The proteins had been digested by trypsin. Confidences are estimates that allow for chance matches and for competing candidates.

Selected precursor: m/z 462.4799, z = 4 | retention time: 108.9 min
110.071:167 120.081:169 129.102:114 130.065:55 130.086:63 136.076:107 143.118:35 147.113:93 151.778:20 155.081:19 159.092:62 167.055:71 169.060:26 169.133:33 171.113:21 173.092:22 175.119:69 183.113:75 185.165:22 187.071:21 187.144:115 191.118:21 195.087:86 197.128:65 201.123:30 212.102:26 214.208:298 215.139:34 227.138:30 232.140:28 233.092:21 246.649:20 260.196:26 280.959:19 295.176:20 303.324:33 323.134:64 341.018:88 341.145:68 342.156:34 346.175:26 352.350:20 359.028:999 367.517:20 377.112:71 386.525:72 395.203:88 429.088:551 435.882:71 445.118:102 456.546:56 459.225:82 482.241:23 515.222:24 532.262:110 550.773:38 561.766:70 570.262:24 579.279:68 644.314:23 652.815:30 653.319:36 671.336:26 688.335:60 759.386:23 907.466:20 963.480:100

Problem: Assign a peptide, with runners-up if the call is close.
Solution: EGATIAFGHGFNIHYGR
Probability: 99%

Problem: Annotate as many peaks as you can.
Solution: Imm-H = 110.07; Imm-F = 120.08; Imm-Y = 136.08; b2-H2O+ = 169.06; y1+ = 175.12; b2+ = 187.07; y2+ = 232.14; b4-H2O+ = 341.15; int(FGH) = 342.16; y9+++ = 367.52; y10+++ = 386.53; y3+ = 395.20; y12+++ = 459.23; y8++ = 482.24; y4+ = 532.26; y9++ = 550.77; y10++ = 579.28; y11++ = 652.82; y11++ isotope = 653.32; y12++ = 688.34; y6+ = 759.39; y8+ = 963.48

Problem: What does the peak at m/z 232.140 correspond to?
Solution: The ion y2+ accounts for m/z 232.140: the last 2 residues (GR), charge 1+.

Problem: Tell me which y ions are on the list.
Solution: y1, y2, y3, y4, y6, y8, y9, y10, y11 and y12.

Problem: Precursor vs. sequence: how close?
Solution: Calc. m/z 462.4800, error -0.3 ppm.

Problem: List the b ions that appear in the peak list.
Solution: b2.